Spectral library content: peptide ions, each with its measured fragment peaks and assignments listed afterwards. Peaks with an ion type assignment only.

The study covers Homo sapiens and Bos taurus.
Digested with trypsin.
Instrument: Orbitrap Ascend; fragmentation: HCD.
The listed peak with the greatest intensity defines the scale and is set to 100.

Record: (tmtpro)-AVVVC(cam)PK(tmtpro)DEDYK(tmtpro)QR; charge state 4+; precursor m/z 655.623
175.117/34% = y(1)
305.215/19% = tag ion
376.246/25% = b(1)
449.770/100% = y(4)²⁺
475.318/30% = b(2)
507.291/19% = y(5)²⁺
571.805/71% = y(6)²⁺
574.382/36% = b(3)
651.109/9% = parent-H2O⁴⁺
651.361/10% = parent-NH3⁴⁺
651.616/16% = parent-NH3⁴⁺ isotope
673.451/26% = b(4)
739.433/38% = b(8)²⁺
803.958/9% = b(9)²⁺
833.487/8% = b(5)
861.469/44% = b(10)²⁺
893.990/23% = y(9)²⁺
898.521/13% = y(4)
973.995/14% = y(10)²⁺
1023.540/13% = y(11)²⁺
Estimated probability: 90%